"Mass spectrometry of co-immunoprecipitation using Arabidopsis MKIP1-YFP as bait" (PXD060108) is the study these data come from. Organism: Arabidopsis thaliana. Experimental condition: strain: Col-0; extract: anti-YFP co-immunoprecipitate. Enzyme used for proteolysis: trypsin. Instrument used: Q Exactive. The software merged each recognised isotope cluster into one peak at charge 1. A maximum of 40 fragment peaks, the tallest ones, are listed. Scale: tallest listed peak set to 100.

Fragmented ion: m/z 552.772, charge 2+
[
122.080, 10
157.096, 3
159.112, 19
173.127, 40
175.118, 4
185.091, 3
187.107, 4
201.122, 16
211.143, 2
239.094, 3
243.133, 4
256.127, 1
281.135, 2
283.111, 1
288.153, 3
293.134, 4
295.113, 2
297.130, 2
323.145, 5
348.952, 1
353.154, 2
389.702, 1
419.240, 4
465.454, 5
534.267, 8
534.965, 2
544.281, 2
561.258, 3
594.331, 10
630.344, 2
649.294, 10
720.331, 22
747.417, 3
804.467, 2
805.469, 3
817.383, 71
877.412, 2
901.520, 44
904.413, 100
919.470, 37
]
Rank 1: TVSPADDIMR, probability 99%
Mods: none | Backbone bonds with an ion: 7 of 9
Fragment matches:
[
122.080, 10 <none>
157.096, 3 <internal SP-CO>
159.112, 19 <internal VS-CO>
173.127, 40 <a2>
175.118, 4 <y1>
185.091, 3 <internal SP>
187.107, 4 <internal VS>
201.122, 16 <b2>
211.143, 2 <none>
239.094, 3 <none>
243.133, 4 <none>
256.127, 1 <internal SPA>
281.135, 2 <none>
283.111, 1 <none>
288.153, 3 <b3>
293.134, 4 <none>
295.113, 2 <none>
297.130, 2 <none>
323.145, 5 <none>
348.952, 1 <none>
353.154, 2 <none>
389.702, 1 <none>
419.240, 4 <y3>
465.454, 5 <none>
534.267, 8 <y4>
534.965, 2 <none>
544.281, 2 <none>
561.258, 3 <none>
594.331, 10 <none>
630.344, 2 <none>
649.294, 10 <y5>
720.331, 22 <y6>
747.417, 3 <none>
804.467, 2 <none>
805.469, 3 <none>
817.383, 71 <y7>
877.412, 2 <none>
901.520, 44 <none>
904.413, 100 <y8>
919.470, 37 <none>
]